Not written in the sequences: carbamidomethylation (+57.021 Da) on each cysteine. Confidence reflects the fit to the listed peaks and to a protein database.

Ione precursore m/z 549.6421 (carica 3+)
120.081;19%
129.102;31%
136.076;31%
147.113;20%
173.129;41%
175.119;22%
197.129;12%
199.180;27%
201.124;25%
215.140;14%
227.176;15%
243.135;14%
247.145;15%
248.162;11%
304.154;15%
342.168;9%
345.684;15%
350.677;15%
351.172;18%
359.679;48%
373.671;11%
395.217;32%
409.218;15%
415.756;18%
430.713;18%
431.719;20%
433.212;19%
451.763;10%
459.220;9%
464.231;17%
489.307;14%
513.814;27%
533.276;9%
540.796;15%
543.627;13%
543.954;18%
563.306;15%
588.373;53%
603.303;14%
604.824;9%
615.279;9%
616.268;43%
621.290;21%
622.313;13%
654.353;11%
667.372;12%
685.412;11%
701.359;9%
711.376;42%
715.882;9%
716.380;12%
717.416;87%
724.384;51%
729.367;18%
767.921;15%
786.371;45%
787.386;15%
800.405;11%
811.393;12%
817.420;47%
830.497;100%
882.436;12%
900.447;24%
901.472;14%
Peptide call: YKNGASPVLEVQLTK
Estimated confidence: very strong, 99%
Molecular formula: C74H123N19O23; Calculated monoisotopic mass: 1645.9039 Da; Error: +0.3 ppm; Share of listed intensity explained: 40%
Fragment assignments: 129.102: y1-18 | 136.076: immonium Y | 147.113: y1 | 248.162: y2 | 350.677: b7-18^2+ | 351.172: b7-17^2+ | 359.679: b7^2+ | 409.218: b8^2+ | 415.756: y7^2+ | 489.307: y4 | 513.814: y9^2+ | 588.373: y5 | 621.290: b6 | 717.416: y6 | 800.405: b8-17 | 817.420: b8 | 830.497: y7

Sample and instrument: Experimental condition: run type: standard. Precursor fragmentation: HCD. Source: synthetic peptides.